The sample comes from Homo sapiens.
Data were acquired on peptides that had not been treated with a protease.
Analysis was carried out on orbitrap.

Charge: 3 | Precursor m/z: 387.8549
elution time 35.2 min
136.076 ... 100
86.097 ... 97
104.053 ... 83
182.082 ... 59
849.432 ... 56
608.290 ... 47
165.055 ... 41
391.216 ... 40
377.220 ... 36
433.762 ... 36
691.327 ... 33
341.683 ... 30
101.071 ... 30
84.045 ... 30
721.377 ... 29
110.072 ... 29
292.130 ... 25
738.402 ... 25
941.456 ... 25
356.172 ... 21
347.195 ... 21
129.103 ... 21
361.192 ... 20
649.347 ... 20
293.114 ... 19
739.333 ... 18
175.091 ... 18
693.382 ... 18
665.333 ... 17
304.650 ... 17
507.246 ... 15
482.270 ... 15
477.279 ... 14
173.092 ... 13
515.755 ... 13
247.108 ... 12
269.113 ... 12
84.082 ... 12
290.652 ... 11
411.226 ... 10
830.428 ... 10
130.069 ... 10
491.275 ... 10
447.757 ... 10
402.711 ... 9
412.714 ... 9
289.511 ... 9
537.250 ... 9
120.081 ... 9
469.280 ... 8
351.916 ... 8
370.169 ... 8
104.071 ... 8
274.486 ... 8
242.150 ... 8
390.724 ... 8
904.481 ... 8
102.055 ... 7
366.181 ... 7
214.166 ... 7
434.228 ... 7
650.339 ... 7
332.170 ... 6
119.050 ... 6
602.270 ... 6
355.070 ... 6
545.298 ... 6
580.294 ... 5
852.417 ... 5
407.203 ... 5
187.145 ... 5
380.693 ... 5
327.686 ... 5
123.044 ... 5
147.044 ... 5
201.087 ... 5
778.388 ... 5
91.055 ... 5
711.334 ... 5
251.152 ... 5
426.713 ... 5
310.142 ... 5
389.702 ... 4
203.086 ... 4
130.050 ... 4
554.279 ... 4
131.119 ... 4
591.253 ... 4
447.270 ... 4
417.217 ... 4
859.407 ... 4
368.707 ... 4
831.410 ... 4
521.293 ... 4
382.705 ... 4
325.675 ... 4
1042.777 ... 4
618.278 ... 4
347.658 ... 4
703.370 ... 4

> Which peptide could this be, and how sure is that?
* MAENRHLQY (prob. 0.99)

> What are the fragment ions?
136.076 (imm Y) | 86.097 (imm L/I) | 104.053 (imm M) | 182.082 (y1) | 101.071 (imm Q) | 84.045 (imm E-H2O) | 110.072 (imm H) | 292.130 (y2-H2O) | 941.456 (y7-H2O) | 293.114 (y2-NH3) | 739.333 (b6) | 175.091 (a2) | 507.246 (y8-NH3 2+) | 515.755 (y8 2+) | 830.428 (y6) | 370.169 (b6 2+) | 102.055 (imm E) | 602.270 (b5) | 852.417 (b7) | 407.203 (y6-NH3 2+) | 711.334 (a6) | 426.713 (b7 2+) | 310.142 (y2) | 203.086 (b2) | 521.293 (NRHL internal)

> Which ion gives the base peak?
Identity of m/z 136.076: imm Y - the immonium ion of tyrosine.

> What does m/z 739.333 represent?
The identity of the m/z 739.333 peak is b6: the first 6 residues (MAENRH), charge 1+.